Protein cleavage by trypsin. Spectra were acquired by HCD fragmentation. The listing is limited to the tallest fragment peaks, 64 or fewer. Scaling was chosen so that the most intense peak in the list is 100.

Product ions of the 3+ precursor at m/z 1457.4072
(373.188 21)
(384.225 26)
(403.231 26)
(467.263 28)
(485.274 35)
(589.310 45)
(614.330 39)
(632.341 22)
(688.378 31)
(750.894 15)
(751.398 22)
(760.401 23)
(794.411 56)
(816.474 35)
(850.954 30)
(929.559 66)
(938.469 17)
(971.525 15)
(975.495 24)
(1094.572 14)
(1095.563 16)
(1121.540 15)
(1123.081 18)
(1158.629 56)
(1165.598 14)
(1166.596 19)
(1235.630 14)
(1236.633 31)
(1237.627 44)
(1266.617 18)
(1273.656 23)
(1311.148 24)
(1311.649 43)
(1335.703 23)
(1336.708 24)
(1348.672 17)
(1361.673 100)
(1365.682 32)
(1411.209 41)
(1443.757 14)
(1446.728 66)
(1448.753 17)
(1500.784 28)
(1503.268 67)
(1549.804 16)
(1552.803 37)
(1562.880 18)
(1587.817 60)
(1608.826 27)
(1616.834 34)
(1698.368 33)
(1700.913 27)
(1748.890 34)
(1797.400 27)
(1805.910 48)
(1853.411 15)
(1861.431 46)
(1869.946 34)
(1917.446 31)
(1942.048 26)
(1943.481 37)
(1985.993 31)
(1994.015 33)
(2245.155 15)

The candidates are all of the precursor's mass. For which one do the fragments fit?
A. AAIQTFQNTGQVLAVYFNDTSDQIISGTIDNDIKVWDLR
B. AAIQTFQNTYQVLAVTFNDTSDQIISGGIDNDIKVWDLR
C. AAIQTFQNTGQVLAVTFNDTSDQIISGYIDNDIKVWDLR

Answer: B

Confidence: 99%
Explained peaks: {"1361.673": "y24 2+", "1503.268": "y27 2+", "1446.728": "y26 2+", "929.559": "y7", "1587.817": "y14", "794.411": "y14 2+", "1158.629": "y9", "1805.910": "y32 2+", "1861.431": "y33-NH3 2+", "589.310": "y4", "1311.649": "y23 2+ 13C", "1411.209": "y25 2+", "614.330": "b6-H2O", "1943.481": "y34 2+", "1552.803": "y28 2+", "816.474": "y6", "485.274": "b5", "1616.834": "y29 2+", "1869.946": "y33 2+", "1748.890": "y31 2+", "1698.368": "y30 2+", "1994.015": "y35 2+", "1365.682": "b12", "688.378": "y5", "850.954": "y15 2+", "1500.784": "y13", "467.263": "b5-H2O", "1797.400": "y32-NH3 2+", "1700.913": "y15", "403.231": "y3", "1942.048": "y17", "384.225": "b4", "975.495": "b9", "1311.148": "y23 2+", "760.401": "b7", "1273.656": "y10", "632.341": "b6", "751.398": "y13 2+ 13C", "1123.081": "y20 2+", "1266.617": "b11", "1549.804": "b14", "971.525": "y17 2+", "750.894": "y13 2+", "2245.155": "y20", "1443.757": "y12"}